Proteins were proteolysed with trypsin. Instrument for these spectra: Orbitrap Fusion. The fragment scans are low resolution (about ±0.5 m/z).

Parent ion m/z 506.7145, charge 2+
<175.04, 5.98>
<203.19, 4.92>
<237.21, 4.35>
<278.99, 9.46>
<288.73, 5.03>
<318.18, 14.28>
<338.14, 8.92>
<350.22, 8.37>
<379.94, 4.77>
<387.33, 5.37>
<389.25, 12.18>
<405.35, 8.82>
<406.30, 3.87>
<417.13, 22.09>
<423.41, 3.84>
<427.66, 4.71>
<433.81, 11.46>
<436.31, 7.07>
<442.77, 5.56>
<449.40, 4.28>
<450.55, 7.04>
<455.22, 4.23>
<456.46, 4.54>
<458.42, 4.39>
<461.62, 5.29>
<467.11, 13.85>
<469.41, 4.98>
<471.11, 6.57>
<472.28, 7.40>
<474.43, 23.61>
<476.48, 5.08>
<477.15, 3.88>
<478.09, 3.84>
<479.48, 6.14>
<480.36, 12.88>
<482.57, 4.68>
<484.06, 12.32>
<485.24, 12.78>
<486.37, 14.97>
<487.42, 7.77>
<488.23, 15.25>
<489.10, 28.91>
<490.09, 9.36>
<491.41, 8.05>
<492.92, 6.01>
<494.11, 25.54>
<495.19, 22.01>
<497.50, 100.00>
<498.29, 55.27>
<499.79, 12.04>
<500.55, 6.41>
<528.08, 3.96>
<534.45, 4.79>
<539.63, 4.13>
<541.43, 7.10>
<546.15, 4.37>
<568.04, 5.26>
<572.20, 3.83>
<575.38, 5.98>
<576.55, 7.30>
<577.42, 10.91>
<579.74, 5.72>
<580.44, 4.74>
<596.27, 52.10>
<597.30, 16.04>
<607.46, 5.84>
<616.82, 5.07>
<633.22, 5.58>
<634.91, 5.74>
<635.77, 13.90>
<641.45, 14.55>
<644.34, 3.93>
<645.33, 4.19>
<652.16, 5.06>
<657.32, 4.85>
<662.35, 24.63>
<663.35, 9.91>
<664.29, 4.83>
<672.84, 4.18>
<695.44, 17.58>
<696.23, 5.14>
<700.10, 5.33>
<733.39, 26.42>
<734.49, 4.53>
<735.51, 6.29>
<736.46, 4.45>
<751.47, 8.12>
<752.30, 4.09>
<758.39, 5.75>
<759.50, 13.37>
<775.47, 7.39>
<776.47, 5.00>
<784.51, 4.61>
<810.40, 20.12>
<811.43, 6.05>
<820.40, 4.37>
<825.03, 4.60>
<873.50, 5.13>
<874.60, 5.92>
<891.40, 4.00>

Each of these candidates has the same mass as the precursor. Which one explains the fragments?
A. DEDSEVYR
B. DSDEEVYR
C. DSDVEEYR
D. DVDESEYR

Option C: DSDVEEYR.

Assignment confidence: 0.99
Ions assigned: prec-18^2 at 497.50; y4 at 596.27; b4 at 417.13; y6 at 810.40; y5 at 695.44; y4 M+1 at 597.30; b3 at 318.18; y3 at 467.11; y2 at 338.14; y6 M+1 at 811.43; b2 at 203.19; b6-18 at 657.32; b5 at 546.15; b7-18 at 820.40